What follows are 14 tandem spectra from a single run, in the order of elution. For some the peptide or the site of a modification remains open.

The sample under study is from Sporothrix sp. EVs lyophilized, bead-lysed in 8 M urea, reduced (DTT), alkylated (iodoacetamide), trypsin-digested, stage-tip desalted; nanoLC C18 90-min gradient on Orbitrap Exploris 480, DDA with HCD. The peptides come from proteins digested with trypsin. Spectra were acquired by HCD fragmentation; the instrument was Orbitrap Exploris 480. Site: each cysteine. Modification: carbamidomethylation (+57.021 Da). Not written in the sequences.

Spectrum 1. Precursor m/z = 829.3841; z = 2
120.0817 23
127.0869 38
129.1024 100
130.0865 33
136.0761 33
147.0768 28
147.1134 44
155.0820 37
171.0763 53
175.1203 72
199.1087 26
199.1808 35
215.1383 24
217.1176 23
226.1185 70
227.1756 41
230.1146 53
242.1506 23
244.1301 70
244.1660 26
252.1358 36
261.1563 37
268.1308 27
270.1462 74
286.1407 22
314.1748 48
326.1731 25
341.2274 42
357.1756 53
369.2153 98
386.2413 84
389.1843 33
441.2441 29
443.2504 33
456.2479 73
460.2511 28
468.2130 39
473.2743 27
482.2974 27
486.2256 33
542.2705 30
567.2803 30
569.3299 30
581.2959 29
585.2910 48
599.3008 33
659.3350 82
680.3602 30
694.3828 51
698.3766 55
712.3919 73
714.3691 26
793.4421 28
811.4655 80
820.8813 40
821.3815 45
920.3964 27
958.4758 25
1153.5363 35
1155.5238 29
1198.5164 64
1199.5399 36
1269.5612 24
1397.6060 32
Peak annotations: no assignments
Match: unknown

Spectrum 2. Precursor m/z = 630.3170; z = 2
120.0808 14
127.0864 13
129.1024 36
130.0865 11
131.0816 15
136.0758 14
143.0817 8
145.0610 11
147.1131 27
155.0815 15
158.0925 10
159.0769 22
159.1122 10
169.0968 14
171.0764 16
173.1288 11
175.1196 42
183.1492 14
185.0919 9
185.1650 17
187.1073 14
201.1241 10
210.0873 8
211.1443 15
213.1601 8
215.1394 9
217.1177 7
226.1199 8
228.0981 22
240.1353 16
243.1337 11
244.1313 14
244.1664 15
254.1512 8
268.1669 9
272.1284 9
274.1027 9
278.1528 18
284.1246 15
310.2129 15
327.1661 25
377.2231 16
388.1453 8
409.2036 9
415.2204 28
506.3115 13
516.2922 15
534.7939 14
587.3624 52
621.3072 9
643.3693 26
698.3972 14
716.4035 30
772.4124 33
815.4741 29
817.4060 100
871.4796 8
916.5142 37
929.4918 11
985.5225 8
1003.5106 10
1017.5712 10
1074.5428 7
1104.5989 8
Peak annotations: 175.12: y1 | 506.31: y4 | 643.37: y5 | 772.41: y6 | 871.48: y7 | 985.52: y8 | 145.06: b2 | 274.10: b3 | 388.15: b4 | 158.09: y1-NH3 | 120.08: immonium F
Match: SGENVEHAFLR via the M+1 peak
P(correct): 99%
Mods: none | Chemical formula: C54H83N17O18 | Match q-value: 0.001

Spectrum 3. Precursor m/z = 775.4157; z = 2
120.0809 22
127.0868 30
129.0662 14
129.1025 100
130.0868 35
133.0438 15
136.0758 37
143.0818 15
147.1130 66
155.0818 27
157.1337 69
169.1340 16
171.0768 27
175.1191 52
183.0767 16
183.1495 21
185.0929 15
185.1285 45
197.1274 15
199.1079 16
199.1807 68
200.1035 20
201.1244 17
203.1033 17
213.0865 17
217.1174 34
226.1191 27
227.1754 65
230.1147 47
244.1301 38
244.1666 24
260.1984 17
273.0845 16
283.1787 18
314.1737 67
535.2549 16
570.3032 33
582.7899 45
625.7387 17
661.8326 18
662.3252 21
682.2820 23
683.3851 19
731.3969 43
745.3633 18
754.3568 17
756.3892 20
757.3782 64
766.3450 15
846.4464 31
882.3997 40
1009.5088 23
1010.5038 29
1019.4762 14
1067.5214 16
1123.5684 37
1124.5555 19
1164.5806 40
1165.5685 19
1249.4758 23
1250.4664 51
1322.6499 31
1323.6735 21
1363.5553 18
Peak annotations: 147.11: y1 | 570.30: y5 | 683.39: y6 | 846.45: y7 | 1009.51: y8 | 1322.65: y11 | 661.83: y11++ | 227.18: b2 | 129.10: y1-H2O | 130.09: y1-NH3 | 201.12: y2-NH3 | 199.18: a2 | 136.08: immonium Y | 1010.50: y8 isotope
Match: LLAQNYYLHQSAK via the M+1 peak
P(correct): 99%
Mods: none | Chemical formula: C71H109N19O20 | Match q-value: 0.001

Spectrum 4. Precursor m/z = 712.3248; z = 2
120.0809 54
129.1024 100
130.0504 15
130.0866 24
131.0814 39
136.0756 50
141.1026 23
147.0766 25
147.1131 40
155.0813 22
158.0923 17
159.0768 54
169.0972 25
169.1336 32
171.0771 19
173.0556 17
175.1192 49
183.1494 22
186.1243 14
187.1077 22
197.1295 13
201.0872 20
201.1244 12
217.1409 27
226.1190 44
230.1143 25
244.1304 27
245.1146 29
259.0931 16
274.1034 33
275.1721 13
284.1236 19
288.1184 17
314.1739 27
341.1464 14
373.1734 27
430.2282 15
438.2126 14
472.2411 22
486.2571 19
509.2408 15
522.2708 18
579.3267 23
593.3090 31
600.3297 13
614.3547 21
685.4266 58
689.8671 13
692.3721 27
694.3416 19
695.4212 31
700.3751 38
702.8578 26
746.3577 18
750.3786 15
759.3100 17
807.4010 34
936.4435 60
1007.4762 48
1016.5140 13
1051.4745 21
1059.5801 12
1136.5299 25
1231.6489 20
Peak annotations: no assignments
Match: no reliable match

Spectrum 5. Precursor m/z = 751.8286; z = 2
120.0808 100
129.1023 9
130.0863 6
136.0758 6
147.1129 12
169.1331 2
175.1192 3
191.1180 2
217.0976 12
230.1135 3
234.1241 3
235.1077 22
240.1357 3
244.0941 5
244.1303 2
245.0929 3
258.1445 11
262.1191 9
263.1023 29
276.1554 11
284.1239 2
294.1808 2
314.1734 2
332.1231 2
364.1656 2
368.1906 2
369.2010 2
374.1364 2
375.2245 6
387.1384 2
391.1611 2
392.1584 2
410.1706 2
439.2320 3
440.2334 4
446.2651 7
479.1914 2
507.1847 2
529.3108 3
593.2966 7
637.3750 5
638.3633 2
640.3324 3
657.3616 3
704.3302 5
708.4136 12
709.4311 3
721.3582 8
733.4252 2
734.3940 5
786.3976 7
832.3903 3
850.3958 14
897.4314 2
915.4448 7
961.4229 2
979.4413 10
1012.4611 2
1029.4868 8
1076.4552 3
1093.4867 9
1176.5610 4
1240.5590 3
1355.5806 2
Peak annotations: no assignments
Match: unknown

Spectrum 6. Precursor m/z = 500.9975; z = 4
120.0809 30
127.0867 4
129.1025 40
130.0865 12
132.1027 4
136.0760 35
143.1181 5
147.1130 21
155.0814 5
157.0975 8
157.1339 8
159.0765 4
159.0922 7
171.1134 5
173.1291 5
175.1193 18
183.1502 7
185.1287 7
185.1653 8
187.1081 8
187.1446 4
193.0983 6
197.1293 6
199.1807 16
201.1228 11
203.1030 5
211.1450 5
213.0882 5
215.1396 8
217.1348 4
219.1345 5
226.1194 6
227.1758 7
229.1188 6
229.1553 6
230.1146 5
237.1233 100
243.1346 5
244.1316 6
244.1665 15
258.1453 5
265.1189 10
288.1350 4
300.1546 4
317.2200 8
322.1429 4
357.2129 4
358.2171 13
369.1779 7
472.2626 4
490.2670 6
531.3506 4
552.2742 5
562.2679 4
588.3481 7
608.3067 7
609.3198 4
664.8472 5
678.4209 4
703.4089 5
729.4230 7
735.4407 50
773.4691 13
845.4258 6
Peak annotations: 147.11: y1 | 244.17: y2 | 608.31: y10++ | 664.85: y11++ | 129.10: y1-H2O | 130.09: y1-NH3 | 120.08: immonium F
Match: NDVEDVIDDKHFEVTPK via the M+1 peak
P(correct): 80%

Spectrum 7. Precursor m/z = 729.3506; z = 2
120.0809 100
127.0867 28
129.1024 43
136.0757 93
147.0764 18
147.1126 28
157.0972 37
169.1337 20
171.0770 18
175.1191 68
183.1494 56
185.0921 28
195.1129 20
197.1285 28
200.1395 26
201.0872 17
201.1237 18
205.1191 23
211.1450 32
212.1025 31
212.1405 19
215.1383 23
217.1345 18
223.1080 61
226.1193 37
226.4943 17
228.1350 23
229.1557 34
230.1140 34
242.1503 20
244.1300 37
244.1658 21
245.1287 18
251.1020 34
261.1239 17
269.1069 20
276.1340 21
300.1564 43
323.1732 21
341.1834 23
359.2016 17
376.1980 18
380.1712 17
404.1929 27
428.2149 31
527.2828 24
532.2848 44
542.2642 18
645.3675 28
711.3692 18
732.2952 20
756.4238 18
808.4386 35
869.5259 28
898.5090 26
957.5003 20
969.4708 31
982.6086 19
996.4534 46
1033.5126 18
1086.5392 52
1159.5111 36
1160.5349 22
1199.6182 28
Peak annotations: 175.12: y1 | 996.45: y8 | 1159.51: y9 | 185.09: b2 | 157.10: a2 | 136.08: immonium Y
Match: SPLYGTAENYWR via the M+1 peak
P(correct): 60%

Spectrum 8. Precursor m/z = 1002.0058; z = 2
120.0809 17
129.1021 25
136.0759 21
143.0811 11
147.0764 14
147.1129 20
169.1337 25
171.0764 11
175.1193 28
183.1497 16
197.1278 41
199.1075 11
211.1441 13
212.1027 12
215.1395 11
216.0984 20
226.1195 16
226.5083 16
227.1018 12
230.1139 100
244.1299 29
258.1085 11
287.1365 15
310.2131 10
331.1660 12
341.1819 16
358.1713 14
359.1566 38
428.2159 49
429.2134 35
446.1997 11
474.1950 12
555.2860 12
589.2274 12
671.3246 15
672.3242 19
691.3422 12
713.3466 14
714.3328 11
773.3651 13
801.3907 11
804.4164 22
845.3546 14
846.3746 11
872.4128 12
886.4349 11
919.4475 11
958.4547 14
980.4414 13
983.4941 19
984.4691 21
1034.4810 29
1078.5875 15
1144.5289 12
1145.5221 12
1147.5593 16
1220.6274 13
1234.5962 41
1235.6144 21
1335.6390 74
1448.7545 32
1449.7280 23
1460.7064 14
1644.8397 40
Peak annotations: 175.12: y1 | 691.34: y6 | 804.42: y7 | 919.45: y8 | 1034.48: y9 | 1147.56: y10 | 1234.60: y11 | 1335.64: y12 | 1644.84: y15 | 358.17: y3-NH3 | 310.21: int PVI
Match: VQ(deam)EPVITSIDDLQTSEAR via the M+1 peak
P(correct): 90%
Mods: deamidation on Q2 | Chemical formula: C84H140N22O34

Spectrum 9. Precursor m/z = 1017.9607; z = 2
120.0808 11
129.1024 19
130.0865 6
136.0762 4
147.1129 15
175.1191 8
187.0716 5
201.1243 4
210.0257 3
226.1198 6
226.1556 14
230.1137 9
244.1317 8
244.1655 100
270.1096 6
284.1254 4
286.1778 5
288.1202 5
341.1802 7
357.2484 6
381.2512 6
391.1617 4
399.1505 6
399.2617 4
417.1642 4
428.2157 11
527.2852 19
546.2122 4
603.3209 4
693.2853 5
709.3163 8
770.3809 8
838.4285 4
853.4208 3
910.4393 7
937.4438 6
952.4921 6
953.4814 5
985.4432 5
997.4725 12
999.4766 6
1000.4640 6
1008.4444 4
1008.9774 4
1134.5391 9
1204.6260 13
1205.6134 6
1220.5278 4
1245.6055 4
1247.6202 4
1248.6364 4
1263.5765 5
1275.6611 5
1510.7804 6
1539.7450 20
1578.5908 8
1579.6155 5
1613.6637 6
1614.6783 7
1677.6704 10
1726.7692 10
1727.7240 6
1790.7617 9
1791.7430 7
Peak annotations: 147.11: y1 | 244.17: y2 | 357.25: y3 | 952.49: y8 | 187.07: b2 | 288.12: b3 | 417.16: b4 | 546.21: b5 | 693.29: b6 | 1578.59: b13 | 1677.67: b14 | 1790.76: b15 | 129.10: y1-H2O | 130.09: y1-NH3 | 226.16: y2-H2O | 270.11: b3-H2O | 399.15: b4-H2O | 1613.66: b14-CH4SO | 1008.44: precursor-H2O++ | 120.08: immonium F | 1614.68: b14-CH4SO isotope
Match: DATEEFEM(ox)LHDDEVIPK via the M+1 peak
P(correct): 99%
Mods: oxidation on M8 | Chemical formula: C87H132N20O34S | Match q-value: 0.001

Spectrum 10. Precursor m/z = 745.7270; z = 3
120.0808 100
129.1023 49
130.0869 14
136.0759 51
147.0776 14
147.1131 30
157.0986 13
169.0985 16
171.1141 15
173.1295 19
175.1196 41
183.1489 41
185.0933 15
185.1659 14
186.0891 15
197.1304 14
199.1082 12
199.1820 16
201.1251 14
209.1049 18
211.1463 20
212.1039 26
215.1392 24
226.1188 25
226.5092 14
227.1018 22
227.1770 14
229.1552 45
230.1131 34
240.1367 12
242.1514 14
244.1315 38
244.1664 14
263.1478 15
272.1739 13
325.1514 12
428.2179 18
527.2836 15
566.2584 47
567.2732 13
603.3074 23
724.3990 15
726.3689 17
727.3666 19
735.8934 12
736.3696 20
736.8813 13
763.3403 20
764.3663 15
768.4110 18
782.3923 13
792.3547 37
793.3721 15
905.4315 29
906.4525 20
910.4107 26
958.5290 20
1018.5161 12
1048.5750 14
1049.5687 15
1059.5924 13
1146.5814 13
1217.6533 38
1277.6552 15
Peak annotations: 147.11: y1 | 958.53: y8 | 1059.59: y9 | 1217.65: y11 | 1049.57: y19++ | 209.10: b2 | 566.26: b5 | 792.35: b7 | 905.43: b8 | 1018.52: b9 | 1277.66: b12 | 129.10: y1-H2O | 130.09: y1-NH3
Match: HAED(me)VPELLGTTENELGIRK
P(correct): 25%
Alternative assignments: HAE(me)DVPELLGTTENELGIRK 15%

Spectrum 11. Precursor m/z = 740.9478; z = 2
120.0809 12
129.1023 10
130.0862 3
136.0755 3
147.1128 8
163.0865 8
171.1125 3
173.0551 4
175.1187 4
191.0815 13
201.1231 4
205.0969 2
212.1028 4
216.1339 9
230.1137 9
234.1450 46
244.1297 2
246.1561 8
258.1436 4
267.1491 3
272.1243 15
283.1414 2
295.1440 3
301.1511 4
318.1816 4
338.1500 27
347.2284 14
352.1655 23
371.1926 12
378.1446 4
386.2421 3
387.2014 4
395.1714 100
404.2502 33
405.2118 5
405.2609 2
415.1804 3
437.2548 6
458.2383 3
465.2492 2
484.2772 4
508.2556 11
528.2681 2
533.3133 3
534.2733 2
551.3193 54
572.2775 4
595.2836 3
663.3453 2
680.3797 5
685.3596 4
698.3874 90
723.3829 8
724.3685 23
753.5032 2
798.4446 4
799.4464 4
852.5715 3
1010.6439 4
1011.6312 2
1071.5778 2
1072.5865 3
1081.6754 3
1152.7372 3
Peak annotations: 175.12: y1 | 246.16: y2 | 753.50: y7 | 852.57: y8 | 1010.64: y10 | 1081.68: y11 | 230.11: b3 | 799.45: b10 | 212.10: b3-H2O
Match: ASAVAASAVAPLLLAR
P(correct): 50%

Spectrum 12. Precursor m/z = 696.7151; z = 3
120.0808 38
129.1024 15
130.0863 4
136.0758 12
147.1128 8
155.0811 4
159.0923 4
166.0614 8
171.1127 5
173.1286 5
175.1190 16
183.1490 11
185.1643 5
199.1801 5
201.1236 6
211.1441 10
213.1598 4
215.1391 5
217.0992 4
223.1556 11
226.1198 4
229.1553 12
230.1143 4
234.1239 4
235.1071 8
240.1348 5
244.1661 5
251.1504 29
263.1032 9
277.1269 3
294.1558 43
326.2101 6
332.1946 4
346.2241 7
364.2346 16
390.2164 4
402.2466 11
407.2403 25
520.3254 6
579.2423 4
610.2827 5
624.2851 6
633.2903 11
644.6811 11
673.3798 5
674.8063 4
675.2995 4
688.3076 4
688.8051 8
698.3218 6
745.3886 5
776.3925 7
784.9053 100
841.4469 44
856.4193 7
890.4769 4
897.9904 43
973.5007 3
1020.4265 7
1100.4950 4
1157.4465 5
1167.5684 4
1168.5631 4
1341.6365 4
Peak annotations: 175.12: y1 | 402.25: y3 | 673.38: y5 | 784.91: y13++ | 841.45: y14++ | 897.99: y15++ | 644.68: y16+++ | 294.16: b2 | 407.24: b3 | 520.33: b4 | 1100.50: y9-NH3 | 1341.64: y11-NH3 | 776.39: y13-NH3++ | 129.10: a1 | 183.15: int IP-CO | 211.14: int IP | 223.16: int HL-CO | 251.15: int HL | 364.23: int HLI
Match: (carb)-IHLIPLLQAEEDRDQVR
P(correct): 35%

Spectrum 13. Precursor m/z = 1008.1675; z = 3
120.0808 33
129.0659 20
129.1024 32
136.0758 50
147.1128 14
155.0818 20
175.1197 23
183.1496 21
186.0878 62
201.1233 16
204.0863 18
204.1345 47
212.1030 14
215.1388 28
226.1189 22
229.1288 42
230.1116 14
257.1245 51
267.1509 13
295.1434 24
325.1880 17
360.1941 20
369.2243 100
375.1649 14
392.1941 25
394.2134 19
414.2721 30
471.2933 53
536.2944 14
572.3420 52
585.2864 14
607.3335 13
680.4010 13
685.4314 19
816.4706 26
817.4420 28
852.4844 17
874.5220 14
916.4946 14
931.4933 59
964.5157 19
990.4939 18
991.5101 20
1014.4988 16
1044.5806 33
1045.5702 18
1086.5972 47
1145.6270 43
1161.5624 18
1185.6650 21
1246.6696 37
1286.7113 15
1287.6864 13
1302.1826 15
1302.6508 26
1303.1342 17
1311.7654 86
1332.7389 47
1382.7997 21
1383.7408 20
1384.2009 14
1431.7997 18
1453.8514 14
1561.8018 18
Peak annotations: 147.11: y1 | 204.13: y2 | 414.27: y4 | 471.29: y5 | 572.34: y6 | 685.43: y7 | 816.47: y8 | 931.49: y9 | 1044.58: y10 | 1145.63: y11 | 1246.67: y12 | 129.07: b2 | 186.09: b3 | 257.12: b4 | 129.10: y1-H2O | 229.13: a4 | 325.19: int GPIG | 120.08: immonium F | 136.08: immonium Y
Match: GAGAYGEFELTHNISDITTIDMLTGPIGK via the M+1 peak
P(correct): 70%
Alternative assignments: GAGAYGEFELTHN(deam)ISDITTIDMLTGPIGK 15%

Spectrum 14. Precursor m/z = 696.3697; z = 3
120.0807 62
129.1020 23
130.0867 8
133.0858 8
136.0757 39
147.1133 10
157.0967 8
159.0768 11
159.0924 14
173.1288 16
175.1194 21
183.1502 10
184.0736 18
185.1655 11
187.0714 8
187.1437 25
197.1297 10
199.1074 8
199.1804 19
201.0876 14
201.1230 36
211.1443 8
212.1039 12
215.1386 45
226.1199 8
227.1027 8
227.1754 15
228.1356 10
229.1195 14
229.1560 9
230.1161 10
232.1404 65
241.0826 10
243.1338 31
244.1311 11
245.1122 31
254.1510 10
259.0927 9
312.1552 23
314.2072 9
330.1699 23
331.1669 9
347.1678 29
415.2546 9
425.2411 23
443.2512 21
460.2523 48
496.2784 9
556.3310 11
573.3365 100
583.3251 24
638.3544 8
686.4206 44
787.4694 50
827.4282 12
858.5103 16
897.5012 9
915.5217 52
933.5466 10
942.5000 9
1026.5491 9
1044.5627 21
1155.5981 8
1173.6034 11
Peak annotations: no assignments
Match: unknown